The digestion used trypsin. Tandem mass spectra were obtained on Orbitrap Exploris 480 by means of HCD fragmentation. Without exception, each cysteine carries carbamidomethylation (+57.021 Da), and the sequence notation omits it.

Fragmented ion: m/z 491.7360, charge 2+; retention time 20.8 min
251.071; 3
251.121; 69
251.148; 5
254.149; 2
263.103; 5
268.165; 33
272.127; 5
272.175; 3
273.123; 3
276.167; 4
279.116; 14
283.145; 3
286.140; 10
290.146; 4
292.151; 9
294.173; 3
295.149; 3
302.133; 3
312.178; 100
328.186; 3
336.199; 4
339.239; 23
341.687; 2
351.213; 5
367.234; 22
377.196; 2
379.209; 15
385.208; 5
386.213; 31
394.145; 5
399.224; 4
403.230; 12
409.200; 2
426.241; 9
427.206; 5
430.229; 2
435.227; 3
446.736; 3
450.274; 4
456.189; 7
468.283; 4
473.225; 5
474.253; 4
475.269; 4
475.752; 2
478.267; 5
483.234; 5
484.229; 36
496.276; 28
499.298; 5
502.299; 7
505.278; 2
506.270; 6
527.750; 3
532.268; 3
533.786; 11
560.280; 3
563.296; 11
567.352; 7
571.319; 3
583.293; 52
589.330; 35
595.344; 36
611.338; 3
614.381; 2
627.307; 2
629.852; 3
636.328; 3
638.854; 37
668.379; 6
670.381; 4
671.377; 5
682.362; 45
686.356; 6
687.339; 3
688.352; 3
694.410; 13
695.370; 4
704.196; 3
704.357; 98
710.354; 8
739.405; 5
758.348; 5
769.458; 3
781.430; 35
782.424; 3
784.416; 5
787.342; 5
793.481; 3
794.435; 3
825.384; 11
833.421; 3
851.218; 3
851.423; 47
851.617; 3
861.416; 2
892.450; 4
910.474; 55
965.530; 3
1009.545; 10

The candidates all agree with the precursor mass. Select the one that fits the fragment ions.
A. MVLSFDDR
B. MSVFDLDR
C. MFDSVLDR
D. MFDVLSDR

Option C, MFDSVLDR.

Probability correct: 99%
Ions assigned:
290.146 → y2
403.230 → y3
502.299 → y4
589.330 → y5
704.357 → y6
851.423 → y7
279.116 → b2
394.145 → b3
571.319 → y5-H2O
833.421 → y7-H2O
251.121 → a2
302.133 → int. DSV
328.186 → int. VLD
Another precursor seems to contribute: AQPLGVEVVVGDHR (3+, m/z 492.60): y2 312.178, y3 427.206, y4 484.229, y5 583.293, y6 682.362, b7 695.370, y7 781.430, b8 794.435, y8 910.474, y9 1009.545